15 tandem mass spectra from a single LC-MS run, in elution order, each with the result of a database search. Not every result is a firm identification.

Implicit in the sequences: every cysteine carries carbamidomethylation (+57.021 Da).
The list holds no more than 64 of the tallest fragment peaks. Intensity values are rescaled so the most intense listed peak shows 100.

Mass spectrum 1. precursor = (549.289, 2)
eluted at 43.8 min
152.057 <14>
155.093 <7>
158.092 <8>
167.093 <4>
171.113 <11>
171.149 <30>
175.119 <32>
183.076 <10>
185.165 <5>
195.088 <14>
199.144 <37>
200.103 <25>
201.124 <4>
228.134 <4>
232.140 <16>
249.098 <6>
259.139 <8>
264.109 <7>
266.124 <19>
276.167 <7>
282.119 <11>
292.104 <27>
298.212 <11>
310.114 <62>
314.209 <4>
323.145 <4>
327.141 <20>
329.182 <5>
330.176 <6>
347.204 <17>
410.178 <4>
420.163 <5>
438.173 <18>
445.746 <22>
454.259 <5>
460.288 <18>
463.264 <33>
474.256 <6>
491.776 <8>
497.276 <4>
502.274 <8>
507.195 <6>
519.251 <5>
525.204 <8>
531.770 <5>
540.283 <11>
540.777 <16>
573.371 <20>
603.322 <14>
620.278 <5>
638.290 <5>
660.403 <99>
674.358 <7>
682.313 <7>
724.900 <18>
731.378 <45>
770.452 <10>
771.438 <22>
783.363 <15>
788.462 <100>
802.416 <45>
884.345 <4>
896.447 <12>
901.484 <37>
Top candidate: DGHQSLLATR, almost certain, 99%
Peak annotations: {"y1-NH3": 158.09, "int. GH-CO": 167.09, "y1": 175.12, "int. GH": 195.09, "int. SL": 201.12, "y2-NH3": 259.14, "int. HQ": 266.12, "y2": 276.17, "a3": 282.12, "b3-H2O": 292.10, "int. LLA": 298.21, "b3": 310.11, "int. SLL": 314.21, "int. GHQ": 323.15, "int. QSL": 329.18, "y3-NH3": 330.18, "y3": 347.20, "a4": 410.18, "b4-H2O": 420.16, "b4": 438.17, "y8-H2O^2+": 454.26, "y4": 460.29, "y8^2+": 463.26, "y9^2+": 491.78, "b5-H2O": 507.20, "b5": 525.20, "precursor-H2O^2+": 540.28, "precursor-NH3^2+": 540.78, "y5": 573.37, "b6-H2O": 620.28, "b6": 638.29, "y6": 660.40, "y7-H2O": 770.45, "y7-NH3": 771.44, "y7": 788.46}

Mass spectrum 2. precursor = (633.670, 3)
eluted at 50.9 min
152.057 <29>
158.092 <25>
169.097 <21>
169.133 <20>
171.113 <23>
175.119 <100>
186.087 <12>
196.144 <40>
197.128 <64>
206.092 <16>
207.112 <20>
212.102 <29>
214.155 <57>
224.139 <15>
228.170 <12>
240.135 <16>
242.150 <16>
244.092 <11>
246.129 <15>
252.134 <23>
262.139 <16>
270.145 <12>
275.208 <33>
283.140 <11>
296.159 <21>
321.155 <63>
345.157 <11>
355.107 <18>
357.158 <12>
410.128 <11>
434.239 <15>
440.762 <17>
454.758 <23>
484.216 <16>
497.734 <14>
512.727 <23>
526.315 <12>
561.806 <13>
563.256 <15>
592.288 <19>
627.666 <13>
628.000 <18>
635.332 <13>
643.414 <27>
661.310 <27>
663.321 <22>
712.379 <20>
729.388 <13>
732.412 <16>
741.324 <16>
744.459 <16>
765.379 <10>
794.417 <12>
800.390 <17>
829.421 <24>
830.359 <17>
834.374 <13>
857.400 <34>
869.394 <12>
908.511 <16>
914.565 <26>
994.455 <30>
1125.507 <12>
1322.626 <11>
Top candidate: QIAYNEEHGITPATVKK, highly likely, 90%
Peak annotations: {"a2": 214.16, "b2-H2O": 224.14, "b2": 242.15, "int. TPA-H2O": 252.13, "int. TPA": 270.15, "y2": 275.21, "b3-NH3": 296.16, "b8-H2O^2+": 484.22, "b9-H2O^2+": 512.73, "y10^2+": 526.32, "precursor-H2O^3+": 627.67, "precursor-NH3^3+": 628.00, "y6": 643.41, "y13^2+": 712.38, "y7": 744.46, "y15^2+": 829.42, "b7-H2O": 830.36, "y9": 914.57}

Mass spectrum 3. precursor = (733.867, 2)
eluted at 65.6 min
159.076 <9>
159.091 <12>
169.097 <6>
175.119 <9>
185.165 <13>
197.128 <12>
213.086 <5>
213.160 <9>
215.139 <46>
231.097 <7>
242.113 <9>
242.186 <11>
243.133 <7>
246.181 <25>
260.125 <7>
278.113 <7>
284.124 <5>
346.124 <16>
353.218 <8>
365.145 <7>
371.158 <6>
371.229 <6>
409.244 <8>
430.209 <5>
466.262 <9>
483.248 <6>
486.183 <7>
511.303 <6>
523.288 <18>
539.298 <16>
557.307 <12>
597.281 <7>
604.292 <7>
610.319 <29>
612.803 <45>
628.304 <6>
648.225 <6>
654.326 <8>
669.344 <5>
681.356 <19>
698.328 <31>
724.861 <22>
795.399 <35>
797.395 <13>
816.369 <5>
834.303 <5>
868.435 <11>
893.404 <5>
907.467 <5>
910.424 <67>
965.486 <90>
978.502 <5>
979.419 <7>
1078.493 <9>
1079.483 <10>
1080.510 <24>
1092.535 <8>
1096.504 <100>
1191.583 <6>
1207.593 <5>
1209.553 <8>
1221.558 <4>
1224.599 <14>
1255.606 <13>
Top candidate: FQTANASLTASAER, about even, 60% / anything else, about even, 40%
Peak annotations: {"y1": 175.12, "b4-H2O": 430.21, "precursor-H2O^2+": 724.86, "b11": 1092.54, "y12": 1191.58}
Probable co-eluting peptide: SATEDPAVTMAYGR, 2+, precursor 734.84. Ions: b2 159.08, b3 260.13, y5 597.28, y6 698.33, y7 797.40, y8 868.44, y9 965.49, y10 1080.51, y11 1209.55

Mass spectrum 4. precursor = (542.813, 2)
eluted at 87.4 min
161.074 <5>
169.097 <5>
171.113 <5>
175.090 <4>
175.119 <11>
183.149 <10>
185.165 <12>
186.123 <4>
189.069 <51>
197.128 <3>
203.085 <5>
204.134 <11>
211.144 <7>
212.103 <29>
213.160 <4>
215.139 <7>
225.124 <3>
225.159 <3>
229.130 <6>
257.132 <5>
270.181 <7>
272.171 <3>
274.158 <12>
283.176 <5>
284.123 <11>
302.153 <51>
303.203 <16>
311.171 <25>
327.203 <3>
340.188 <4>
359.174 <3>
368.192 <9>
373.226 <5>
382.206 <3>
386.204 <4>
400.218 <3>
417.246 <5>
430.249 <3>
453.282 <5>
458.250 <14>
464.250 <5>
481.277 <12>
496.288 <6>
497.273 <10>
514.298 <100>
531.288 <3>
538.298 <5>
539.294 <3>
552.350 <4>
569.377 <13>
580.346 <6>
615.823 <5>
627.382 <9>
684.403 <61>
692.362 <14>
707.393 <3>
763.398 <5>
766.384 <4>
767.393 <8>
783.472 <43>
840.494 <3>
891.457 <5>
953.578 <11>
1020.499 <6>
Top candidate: MGIVGLPNVGK, almost certain, 99%
Peak annotations: {"a2": 161.07, "int. GI": 171.11, "int. IV-CO": 185.17, "y2-H2O": 186.12, "b2": 189.07, "y2": 204.13, "int. PN": 212.10, "int. IV": 213.16, "int. GIV": 270.18, "a3": 274.16, "b3": 302.15, "y3": 303.20, "int. PNV": 311.17, "int. GIVG": 327.20, "int. PNVG": 368.19, "int. GLPN": 382.21, "y4-NH3": 400.22, "y4": 417.25, "y5-NH3": 497.27, "y5": 514.30, "y6": 627.38, "y7": 684.40, "y8": 783.47, "y10": 953.58}
Probable co-eluting peptide: LPADPLEQAPHPWR, 3+, precursor 542.95. Ions: y1 175.12, b2 211.14, y3 458.25, y5 692.36, y6 763.40, y7 891.46, y8 1020.50

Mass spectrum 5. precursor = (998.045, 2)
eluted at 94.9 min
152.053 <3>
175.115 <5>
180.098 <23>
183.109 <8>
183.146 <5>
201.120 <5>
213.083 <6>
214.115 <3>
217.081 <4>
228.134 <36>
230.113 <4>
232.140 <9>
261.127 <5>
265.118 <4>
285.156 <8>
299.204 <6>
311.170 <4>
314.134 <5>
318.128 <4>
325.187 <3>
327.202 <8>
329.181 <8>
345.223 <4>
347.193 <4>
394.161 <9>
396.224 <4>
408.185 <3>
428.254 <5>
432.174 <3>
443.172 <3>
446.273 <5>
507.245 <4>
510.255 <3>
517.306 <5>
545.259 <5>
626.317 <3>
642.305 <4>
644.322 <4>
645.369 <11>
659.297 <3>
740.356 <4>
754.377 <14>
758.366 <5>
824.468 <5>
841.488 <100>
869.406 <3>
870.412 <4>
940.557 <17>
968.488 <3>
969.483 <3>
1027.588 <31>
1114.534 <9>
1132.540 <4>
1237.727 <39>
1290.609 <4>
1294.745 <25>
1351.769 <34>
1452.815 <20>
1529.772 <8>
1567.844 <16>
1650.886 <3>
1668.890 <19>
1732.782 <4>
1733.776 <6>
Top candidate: GAVVTDTGGPISVPVGAATLGR, almost certain, 99%
Peak annotations: {"int. TD": 217.08, "b3": 228.13, "y2": 232.14, "int. TDT": 318.13, "int. GGPI": 325.19, "b4": 327.20, "y3": 345.22, "int. PVGAA": 396.22, "b5": 428.25, "y4": 446.27, "y5": 517.31, "b7-H2O": 626.32, "b7": 644.32, "y7": 645.37, "b9-H2O": 740.36, "b9": 758.37, "y9-NH3": 824.47, "y9": 841.49, "y10": 940.56, "y11": 1027.59, "y13": 1237.73, "y14": 1294.75, "y15": 1351.77, "y16": 1452.82, "y17": 1567.84, "y18": 1668.89}
Probable co-eluting peptide: LM(+15.99)PDTESAYVDPFYAEK, 2+, precursor 996.45. Ions: b2 261.13, y3 347.19, y4 510.26, y6 754.38, y7 869.41

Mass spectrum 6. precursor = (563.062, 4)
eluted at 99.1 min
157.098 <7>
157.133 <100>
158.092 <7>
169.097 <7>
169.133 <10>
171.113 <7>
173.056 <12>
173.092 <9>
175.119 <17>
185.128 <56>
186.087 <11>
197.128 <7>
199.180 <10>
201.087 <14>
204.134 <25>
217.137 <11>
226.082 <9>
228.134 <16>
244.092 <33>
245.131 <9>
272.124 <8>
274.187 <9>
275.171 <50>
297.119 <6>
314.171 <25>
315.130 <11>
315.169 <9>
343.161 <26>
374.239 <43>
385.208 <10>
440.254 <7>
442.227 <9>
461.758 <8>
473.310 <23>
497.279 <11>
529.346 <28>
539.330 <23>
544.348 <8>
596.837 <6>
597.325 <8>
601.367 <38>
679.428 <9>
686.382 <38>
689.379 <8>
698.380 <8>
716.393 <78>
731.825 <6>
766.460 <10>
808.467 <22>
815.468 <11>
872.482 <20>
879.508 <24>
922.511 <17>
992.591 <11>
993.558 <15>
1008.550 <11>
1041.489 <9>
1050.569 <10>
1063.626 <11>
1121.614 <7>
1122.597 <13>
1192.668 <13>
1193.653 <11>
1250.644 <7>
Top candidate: AIEAPLRQIAENAGVDGAVVAGK, almost certain, 99%
Peak annotations: {"int. GV": 157.10, "a2": 157.13, "int. NA-CO": 158.09, "int. AP": 169.10, "int. AV": 171.11, "int. DG": 173.06, "int. EA-CO": 173.09, "b2": 185.13, "int. NA": 186.09, "int. EA": 201.09, "y2": 204.13, "int. EN-H2O": 226.08, "int. AGV": 228.13, "int. EN": 244.09, "int. GVD": 272.12, "y3": 275.17, "int. AEN-H2O": 297.12, "b3": 314.17, "int. AEN": 315.13, "int. AGVD": 343.16, "y4": 374.24, "b4": 385.21, "b8^2+": 440.25, "int. QIAE": 442.23, "y5": 473.31, "y6": 544.35, "b11^2+": 596.84, "y7": 601.37, "int. PLRQIA": 679.43, "b13^2+": 689.38, "y8-H2O": 698.38, "y8": 716.39, "y9": 815.47, "y10": 872.48, "b8": 879.51, "b9": 992.59, "b10": 1063.63, "b11": 1192.67}

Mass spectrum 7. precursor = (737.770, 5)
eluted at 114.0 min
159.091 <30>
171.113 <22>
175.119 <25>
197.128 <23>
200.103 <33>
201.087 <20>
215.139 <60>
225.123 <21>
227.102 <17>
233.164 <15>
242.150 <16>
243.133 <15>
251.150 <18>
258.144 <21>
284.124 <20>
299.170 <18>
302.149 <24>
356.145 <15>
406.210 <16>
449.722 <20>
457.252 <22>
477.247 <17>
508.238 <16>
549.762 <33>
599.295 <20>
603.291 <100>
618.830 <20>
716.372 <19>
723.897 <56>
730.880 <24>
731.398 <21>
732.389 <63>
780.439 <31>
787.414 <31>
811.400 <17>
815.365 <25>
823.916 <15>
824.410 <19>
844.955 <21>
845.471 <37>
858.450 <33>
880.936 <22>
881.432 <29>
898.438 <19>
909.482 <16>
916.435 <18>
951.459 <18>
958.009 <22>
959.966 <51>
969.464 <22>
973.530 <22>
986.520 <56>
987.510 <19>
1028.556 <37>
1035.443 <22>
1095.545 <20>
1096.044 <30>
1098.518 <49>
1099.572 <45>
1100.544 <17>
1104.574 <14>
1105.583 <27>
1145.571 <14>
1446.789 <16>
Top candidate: AASRPVNDSAEVAQVGTISANGESEIGRQIAEAMQK, highly likely, 90%
Peak annotations: {"y2-NH3": 258.14, "int. VAQ": 299.17, "y3": 406.21, "b9^2+": 449.72, "y4": 477.25, "b11^2+": 549.76, "b12^2+": 599.30, "y13^2+": 730.88, "b8": 811.40, "y15^2+": 823.92, "y15^2+ isotope": 824.41, "y16^2+": 880.94, "y16^2+ isotope": 881.43, "b9": 898.44, "b10-H2O": 951.46, "y18^2+": 959.97, "b10": 969.46, "y21^2+": 1095.55, "y21^2+ isotope": 1096.04, "b11": 1098.52, "y32^3+": 1100.54}
Probable co-eluting peptide: ELGPEELPLHAGLAALPAMER, 3+, precursor 738.72. Ions: y1 175.12, b2 243.13, y5 603.29, y6 716.37, y7 787.41, y8 858.45, y10 1028.56, y14 1446.79

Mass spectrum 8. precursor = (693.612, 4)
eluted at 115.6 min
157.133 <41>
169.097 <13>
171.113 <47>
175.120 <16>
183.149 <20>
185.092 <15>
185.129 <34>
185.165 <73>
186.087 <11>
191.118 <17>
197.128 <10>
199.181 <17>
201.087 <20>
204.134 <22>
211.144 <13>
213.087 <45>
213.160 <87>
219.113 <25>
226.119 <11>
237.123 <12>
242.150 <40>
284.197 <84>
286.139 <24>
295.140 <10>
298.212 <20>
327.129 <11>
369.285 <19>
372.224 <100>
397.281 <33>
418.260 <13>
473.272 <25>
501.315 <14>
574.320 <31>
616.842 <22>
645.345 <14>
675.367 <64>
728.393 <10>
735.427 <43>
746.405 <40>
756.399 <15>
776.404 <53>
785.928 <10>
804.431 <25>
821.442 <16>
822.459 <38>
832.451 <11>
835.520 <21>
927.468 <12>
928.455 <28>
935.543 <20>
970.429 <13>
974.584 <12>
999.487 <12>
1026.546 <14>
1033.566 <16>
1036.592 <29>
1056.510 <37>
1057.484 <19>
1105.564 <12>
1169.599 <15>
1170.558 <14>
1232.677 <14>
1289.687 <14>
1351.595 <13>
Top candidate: VLAILGDMVTTDHISPAGSFATTTPAGK, highly likely, 90%
Peak annotations: {"a2": 185.17, "y2": 204.13, "b2": 213.16, "int. PAG": 226.12, "b3": 284.20, "int. LGD": 286.14, "int. LAI": 298.21, "a4": 369.29, "y4": 372.22, "b4": 397.28, "y5": 473.27, "y6": 574.32, "y7": 675.37, "y8-H2O": 728.39, "y8": 746.41}

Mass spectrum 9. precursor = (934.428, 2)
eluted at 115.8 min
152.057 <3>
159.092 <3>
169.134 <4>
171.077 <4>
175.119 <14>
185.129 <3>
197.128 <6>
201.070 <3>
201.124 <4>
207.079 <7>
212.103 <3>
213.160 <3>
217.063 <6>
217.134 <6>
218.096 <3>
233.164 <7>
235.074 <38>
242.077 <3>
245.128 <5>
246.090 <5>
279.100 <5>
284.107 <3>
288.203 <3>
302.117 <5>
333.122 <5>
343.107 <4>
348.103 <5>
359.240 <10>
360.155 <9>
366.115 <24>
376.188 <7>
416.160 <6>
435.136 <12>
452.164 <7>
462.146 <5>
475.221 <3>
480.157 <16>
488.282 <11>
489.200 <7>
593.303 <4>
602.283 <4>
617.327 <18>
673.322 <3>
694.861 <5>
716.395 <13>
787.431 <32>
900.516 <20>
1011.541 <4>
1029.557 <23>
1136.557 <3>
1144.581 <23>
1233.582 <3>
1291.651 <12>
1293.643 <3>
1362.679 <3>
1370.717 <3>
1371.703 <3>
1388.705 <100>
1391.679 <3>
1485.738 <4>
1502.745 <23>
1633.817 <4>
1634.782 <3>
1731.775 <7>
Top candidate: M(+15.99)SMNPFDEIAVEEAIR, highly likely, 95%
Peak annotations: {"b2-CH4SO": 171.08, "y1": 175.12, "int. IA": 185.13, "a2": 207.08, "int. NP": 212.10, "b2-H2O": 217.06, "int. PF-CO": 217.13, "int. MN-CO": 218.10, "b2": 235.07, "int. PF": 245.13, "int. MN": 246.09, "y2": 288.20, "b3-CH4SO": 302.12, "int. SMN": 333.12, "b3-H2O": 348.10, "y3": 359.24, "int. PFD": 360.16, "b3": 366.12, "b4-CH4SO": 416.16, "a4": 452.16, "b4-H2O": 462.15, "b4": 480.16, "y4": 488.28, "int. PFDE": 489.20, "int. PFDEI": 602.28, "y5": 617.33, "int. PFDEIA": 673.32, "y12^2+": 694.86, "y6": 716.40, "y7": 787.43, "y8": 900.52, "y9-H2O": 1011.54, "y9": 1029.56, "y10": 1144.58, "y11": 1291.65, "y12": 1388.71, "y13": 1502.75}

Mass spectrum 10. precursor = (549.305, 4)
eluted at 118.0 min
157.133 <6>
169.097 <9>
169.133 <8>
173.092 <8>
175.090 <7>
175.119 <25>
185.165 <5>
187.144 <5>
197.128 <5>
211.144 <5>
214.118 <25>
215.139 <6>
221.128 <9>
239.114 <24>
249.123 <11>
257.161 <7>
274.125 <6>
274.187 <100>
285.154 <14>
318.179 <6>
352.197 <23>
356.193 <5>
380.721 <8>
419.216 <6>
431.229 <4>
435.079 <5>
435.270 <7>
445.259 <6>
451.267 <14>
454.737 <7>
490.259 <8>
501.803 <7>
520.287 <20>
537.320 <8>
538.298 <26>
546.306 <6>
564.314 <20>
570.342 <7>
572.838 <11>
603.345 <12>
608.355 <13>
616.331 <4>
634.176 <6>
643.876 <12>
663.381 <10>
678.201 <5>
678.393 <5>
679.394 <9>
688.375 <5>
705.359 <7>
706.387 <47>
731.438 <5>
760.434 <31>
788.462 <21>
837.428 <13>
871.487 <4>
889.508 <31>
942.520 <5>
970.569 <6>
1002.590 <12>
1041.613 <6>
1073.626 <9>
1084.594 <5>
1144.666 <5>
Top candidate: THLVSPAMAAAAALTGKLTDVR, almost certain, 99%
Peak annotations: {"int. PA": 169.10, "y1": 175.12, "int. LT-CO": 187.14, "int. LT-H2O": 197.13, "int. AAA": 214.12, "int. LT": 215.14, "b2": 239.11, "y2-NH3": 257.16, "y2": 274.19, "int. AAAA": 285.15, "b6^2+": 318.18, "b3": 352.20, "b8^2+": 419.22, "y8^2+": 445.26, "b4": 451.27, "b9^2+": 454.74, "y4": 490.26, "y9^2+": 501.80, "b5-H2O": 520.29, "y10^2+": 537.32, "b5": 538.30, "y11^2+": 572.84, "y5": 603.35, "y12^2+": 608.36, "y13^2+": 643.88, "a7": 678.39, "y14^2+": 679.39, "b7-H2O": 688.38, "b7": 706.39, "y6": 731.44, "y7": 788.46, "b8": 837.43, "y8": 889.51, "y9": 1002.59, "y10": 1073.63, "y11": 1144.67}

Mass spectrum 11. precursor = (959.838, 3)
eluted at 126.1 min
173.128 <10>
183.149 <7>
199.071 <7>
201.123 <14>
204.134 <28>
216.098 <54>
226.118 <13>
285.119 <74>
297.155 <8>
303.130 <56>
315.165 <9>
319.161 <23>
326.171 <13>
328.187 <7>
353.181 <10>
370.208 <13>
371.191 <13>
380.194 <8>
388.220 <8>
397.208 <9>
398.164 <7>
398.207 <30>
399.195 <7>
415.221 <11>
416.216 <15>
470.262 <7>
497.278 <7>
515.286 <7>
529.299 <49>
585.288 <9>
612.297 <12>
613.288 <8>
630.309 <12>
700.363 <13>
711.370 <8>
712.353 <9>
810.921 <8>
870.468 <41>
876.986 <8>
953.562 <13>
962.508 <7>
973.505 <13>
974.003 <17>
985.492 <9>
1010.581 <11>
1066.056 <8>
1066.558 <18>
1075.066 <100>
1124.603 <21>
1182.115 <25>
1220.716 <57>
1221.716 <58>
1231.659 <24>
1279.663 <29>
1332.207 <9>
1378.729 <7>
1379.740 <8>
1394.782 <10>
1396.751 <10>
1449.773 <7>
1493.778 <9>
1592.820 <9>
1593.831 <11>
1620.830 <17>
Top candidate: TNSIVDVPQGDELLGRVVDGLGNPIDGK, almost certain, 99%
Peak annotations: {"int. SI-CO": 173.13, "b2-NH3": 199.07, "int. SI": 201.12, "y2": 204.13, "b2": 216.10, "int. PQ": 226.12, "b3-H2O": 285.12, "int. NSI-H2O": 297.16, "b3": 303.13, "int. NSI": 315.17, "y3": 319.16, "int. PID": 326.17, "int. IVD": 328.19, "int. VVDG": 371.19, "a4": 388.22, "int. PQGD": 398.16, "b4-H2O": 398.21, "y4-NH3": 415.22, "b4": 416.22, "b5-H2O": 497.28, "b5": 515.29, "y5": 529.30, "b6-H2O": 612.30, "b6-NH3": 613.29, "b6": 630.31, "y7": 700.36, "b7-H2O": 711.37, "b7-NH3": 712.35, "y9": 870.47, "y19^2+": 962.51, "y10": 985.49, "y21-H2O^2+": 1066.06, "y11-H2O": 1066.56, "y21^2+": 1075.07, "y22^2+": 1124.60, "y23^2+": 1182.12, "y24^2+": 1231.66, "y25-NH3^2+": 1279.66, "y14-H2O": 1378.73, "y14-NH3": 1379.74, "y14": 1396.75}

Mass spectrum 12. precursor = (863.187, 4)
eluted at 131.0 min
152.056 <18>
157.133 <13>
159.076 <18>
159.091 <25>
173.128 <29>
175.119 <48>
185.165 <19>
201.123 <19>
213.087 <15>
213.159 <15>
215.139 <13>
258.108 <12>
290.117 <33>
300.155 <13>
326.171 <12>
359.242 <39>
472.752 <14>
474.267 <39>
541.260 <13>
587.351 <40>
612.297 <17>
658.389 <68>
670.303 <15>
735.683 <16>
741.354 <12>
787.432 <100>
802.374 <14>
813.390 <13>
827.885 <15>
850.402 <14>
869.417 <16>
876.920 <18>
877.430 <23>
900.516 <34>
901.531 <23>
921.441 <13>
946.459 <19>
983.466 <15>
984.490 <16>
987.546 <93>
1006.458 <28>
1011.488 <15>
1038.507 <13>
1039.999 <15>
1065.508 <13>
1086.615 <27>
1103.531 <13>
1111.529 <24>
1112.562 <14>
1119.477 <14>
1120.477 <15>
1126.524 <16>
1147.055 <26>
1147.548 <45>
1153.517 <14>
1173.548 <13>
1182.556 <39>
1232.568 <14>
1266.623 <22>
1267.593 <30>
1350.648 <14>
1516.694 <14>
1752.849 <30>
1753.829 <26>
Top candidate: TGMLDADGNVRDLSAHVPDLSGAAVSIEALDALR, highly likely, 90%
Peak annotations: {"b2": 159.08, "int. LS-CO": 173.13, "y1": 175.12, "int. LS": 201.12, "int. PD": 213.09, "b3": 290.12, "int. LDA": 300.16, "int. PDL": 326.17, "y3": 359.24, "y4": 474.27, "int. PDLSGA": 541.26, "y5": 587.35, "y6": 658.39, "b22^3+": 741.35, "y7": 787.43, "b17^2+": 876.92, "b17^2+ isotope": 877.43, "y8": 900.52, "y9": 987.55, "y10": 1086.62, "b22^2+": 1111.53, "b23^2+": 1147.06, "b23^2+ isotope": 1147.55, "b24^2+": 1182.56, "b15": 1516.69}

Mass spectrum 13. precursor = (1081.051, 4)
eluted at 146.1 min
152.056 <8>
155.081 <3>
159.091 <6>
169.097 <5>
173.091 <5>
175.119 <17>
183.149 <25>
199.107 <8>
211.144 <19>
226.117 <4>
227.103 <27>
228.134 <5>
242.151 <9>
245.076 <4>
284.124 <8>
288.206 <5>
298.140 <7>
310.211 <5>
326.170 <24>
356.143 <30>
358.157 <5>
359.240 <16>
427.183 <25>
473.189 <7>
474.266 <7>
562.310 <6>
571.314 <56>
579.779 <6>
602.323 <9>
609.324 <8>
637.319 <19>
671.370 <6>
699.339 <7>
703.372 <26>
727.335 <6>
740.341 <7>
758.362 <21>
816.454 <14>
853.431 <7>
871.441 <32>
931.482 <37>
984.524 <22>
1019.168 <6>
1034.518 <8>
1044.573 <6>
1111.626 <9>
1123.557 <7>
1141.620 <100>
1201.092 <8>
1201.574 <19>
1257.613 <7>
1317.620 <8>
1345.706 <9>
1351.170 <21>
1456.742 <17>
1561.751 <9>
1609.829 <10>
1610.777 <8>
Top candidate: LLDDELTALPEEAPLPGEAAFKLYDTYGFPLDLTQDALR, highly likely, 90%
Peak annotations: {"int. PG": 155.08, "int. AP": 169.10, "int. TA": 173.09, "y1": 175.12, "int. LP-CO": 183.15, "int. PE-CO": 199.11, "int. LP": 211.14, "int. PE": 227.10, "int. DE": 245.08, "int. PGE": 284.12, "y2": 288.21, "int. EAP": 298.14, "int. PLD": 326.17, "int. PEE": 356.14, "y3": 359.24, "int. PEEA": 427.18, "int. LDDE": 473.19, "y4": 474.27, "y10-H2O^2+": 562.31, "y10^2+": 571.31, "y5": 602.32, "int. PEEAPL": 637.32, "y6": 703.37, "y7": 816.45, "b8-H2O": 853.43, "b8": 871.44, "y8": 931.48, "b9": 984.52, "y9": 1044.57, "y10": 1141.62, "y21-NH3^2+": 1201.09, "y12": 1345.71, "y24^2+": 1351.17, "y14": 1609.83}

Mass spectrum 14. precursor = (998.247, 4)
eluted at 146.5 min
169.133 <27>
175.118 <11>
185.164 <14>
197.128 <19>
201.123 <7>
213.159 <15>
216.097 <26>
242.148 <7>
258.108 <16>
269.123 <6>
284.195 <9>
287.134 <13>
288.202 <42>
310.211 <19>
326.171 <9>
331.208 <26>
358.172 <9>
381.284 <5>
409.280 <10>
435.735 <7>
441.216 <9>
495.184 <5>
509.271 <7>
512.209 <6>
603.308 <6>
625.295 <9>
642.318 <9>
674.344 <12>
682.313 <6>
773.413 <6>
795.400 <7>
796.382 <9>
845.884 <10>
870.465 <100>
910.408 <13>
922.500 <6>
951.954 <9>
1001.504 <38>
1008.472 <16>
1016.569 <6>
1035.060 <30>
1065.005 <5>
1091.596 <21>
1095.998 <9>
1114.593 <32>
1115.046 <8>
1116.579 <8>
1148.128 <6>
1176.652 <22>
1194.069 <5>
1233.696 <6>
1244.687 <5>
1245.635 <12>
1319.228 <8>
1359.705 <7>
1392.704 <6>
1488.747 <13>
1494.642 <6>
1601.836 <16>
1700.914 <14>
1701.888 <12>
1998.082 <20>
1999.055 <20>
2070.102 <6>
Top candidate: VLPVPMMNIINGGEHADNPIDIQEFMIMPVAAEDIR, highly likely, 90%
Peak annotations: {"int. PV-CO": 169.13, "y1": 175.12, "a2": 185.16, "int. PV": 197.13, "b2": 213.16, "int. IQ": 242.15, "int. QE": 258.11, "y2": 288.20, "b3": 310.21, "int. PID": 326.17, "a4": 381.28, "b4": 409.28, "y8^2+": 435.74, "y5": 603.31, "y6": 674.34, "y7": 773.41, "y8": 870.47, "b18^2+": 951.95, "y9": 1001.50, "b10-NH3": 1091.60, "y10": 1114.59, "y11": 1245.64, "y12": 1392.70}
Probable co-eluting peptide: NTAAGNLGLIAPTVVIEDDIKELTVDGVR, 3+, precursor 998.55. Ions: b2 216.10, b3 287.13, y3 331.21, b4 358.17, b7 642.32, y9 1016.57, y11 1244.69, y12 1359.71, y13 1488.75, y14 1601.84, y18 1998.08

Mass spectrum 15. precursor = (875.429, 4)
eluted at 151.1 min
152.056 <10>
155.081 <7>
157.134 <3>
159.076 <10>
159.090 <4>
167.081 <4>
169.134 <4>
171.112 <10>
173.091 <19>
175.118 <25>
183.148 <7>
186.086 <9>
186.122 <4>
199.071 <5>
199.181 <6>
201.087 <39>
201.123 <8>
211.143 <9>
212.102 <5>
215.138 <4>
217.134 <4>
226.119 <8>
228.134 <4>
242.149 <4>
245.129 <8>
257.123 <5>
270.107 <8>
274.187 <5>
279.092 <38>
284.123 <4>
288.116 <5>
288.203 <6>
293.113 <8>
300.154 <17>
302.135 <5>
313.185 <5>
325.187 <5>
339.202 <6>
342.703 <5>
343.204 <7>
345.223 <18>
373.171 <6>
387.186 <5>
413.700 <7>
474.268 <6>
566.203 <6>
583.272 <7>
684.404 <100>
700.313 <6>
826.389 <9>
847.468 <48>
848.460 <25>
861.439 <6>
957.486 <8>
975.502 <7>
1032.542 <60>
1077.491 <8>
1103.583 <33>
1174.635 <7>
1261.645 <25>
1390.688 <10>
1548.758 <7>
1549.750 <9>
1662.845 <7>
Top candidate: AEVSDVATAIYEGTDAIMLSAESAAGQYPLEAVR, highly likely, 90%
Peak annotations: {"int. GT": 159.08, "int. VA": 171.11, "a2": 173.09, "y1": 175.12, "int. PL-CO": 183.15, "int. GQ": 186.09, "b2": 201.09, "int. LS": 201.12, "int. PL": 211.14, "int. IM-CO": 217.13, "int. IM": 245.13, "int. AGQ": 257.12, "int. EGT-H2O": 270.11, "y2": 274.19, "int. VSD-H2O": 284.12, "int. EGT": 288.12, "int. YE": 293.11, "b3": 300.15, "int. VSD": 302.14, "y6^2+": 342.70, "y3": 345.22, "int. SDVA": 373.17, "b4": 387.19, "y4": 474.27, "b6-H2O": 583.27, "y6": 684.40, "b9-H2O": 826.39, "y7": 847.47, "b10": 957.49, "y9": 1032.54, "y10": 1103.58, "y12": 1261.65, "y13": 1390.69, "y15": 1548.76, "y15 isotope": 1549.75}

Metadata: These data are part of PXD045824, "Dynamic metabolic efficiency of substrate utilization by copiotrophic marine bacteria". Organisms in this study: Alteromonas macleodii and Ruegeria pomeroyi DSS-3. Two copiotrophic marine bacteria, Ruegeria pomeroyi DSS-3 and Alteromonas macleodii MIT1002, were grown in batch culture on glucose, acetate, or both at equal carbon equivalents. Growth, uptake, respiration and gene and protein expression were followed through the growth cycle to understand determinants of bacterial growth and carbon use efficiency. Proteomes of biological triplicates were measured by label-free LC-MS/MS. Sample details: strain: DSS-3; material: cells; medium: glucose + acetate. Protease for the digest: trypsin. Spectrometer: Orbitrap Fusion.